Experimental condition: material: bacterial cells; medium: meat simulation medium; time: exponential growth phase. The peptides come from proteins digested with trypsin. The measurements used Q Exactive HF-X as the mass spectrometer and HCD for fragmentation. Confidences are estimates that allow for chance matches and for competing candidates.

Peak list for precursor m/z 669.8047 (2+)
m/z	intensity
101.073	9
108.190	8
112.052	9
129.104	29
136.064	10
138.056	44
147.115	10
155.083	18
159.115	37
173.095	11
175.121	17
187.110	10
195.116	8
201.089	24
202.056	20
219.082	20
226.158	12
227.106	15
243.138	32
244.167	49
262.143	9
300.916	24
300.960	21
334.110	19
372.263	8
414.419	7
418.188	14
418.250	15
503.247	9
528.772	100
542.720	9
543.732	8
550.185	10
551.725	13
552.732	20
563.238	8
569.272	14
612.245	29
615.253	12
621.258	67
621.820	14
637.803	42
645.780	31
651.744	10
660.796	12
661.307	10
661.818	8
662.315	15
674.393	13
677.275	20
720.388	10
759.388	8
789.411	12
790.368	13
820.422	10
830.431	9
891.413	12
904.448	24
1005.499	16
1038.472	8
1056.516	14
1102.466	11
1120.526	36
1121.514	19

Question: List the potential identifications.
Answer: AM(+15.99)DTN(+0.98)DIEKER (prob. 99%)

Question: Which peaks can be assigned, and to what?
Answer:
y1+: 175.121
y5+: 674.393
y6+: 789.411
y7+: 904.448
y8+: 1005.499
y8++: 503.247
y9+: 1120.526
b2+: 219.082
b3+: 334.110
b5+: 550.185
b2-CH4SO+: 155.083
precursor-CH4SO++: 637.803
precursor-H2O++: 660.796

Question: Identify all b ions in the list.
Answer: b2, b3 and b5.

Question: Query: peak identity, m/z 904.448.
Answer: The signal at m/z 904.448 corresponds to y7+, namely the last 7 residues (NDIEKER), charge 1+.